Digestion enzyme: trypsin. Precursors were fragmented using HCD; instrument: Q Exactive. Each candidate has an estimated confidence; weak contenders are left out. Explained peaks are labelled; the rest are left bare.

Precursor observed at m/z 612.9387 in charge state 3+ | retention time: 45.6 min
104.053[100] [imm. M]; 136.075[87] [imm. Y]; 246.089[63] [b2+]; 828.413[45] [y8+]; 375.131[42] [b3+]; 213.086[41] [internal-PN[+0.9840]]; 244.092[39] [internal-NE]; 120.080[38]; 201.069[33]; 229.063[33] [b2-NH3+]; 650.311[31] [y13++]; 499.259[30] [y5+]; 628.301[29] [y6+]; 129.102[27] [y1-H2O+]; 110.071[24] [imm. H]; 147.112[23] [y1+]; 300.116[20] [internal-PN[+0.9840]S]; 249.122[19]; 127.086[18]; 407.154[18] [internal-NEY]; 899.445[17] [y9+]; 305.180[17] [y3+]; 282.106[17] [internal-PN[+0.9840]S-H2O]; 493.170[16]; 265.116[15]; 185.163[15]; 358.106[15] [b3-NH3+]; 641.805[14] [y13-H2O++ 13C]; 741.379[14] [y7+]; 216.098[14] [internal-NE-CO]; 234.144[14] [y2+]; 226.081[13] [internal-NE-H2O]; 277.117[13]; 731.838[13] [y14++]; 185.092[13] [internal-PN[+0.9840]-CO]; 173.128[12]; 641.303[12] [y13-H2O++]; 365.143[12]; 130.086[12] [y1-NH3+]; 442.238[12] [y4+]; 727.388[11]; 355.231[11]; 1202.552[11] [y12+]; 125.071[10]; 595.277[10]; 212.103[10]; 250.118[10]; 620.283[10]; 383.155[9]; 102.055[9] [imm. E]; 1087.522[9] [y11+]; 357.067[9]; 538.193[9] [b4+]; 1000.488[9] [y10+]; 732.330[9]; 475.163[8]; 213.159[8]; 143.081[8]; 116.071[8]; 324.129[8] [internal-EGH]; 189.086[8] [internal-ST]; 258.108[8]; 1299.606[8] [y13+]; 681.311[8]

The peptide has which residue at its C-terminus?
Lysine, i.e. K.

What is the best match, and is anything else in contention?
MNEYPN[+0.9840]STASIEGHASK
Confidence: confident

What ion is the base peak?
The peak at m/z 104.053 is imm. M: the immonium ion of methionine.

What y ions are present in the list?
y1, y2, y3, y4, y5, y6, y7, y8, y9, y10, y11, y12, y13 and y14.